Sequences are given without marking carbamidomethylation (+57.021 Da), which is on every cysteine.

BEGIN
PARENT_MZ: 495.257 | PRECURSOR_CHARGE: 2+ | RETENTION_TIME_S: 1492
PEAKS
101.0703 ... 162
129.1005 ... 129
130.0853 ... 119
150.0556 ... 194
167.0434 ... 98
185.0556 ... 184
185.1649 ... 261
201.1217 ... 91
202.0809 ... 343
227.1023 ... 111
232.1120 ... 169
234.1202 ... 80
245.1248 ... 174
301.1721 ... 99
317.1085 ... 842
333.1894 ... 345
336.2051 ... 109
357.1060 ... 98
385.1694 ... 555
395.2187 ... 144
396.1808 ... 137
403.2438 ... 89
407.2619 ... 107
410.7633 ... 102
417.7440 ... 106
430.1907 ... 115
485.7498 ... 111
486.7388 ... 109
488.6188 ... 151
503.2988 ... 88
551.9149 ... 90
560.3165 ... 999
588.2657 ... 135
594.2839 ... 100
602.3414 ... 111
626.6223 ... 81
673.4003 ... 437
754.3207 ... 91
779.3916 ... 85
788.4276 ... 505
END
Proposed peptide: SNDIGGLWK
Confidence in the match: firm, 99%
Other contenders: n/a
Calculated mass: 988.4978 Da
Share of listed intensity explained: 52%
Species: Homo sapiens
Order not fixed by the main ion series: S1-N2, G6-L7, W8-K9
Ion assignments:
mz,ion
129.1005,y1-H2O
130.0853,y1-NH3
185.0556,b2-NH3
202.0809,b2
317.1085,b3
333.1894,y2
430.1907,b4
486.7388,precursor-NH3++
503.2988,y4
560.3165,y5
673.4003,y6
788.4276,y7

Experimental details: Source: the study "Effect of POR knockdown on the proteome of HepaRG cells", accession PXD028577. The sample was taken from Homo sapiens. Proteolysis was carried out with trypsin. Run on 6550 iFunnel Q-TOF LC/MS.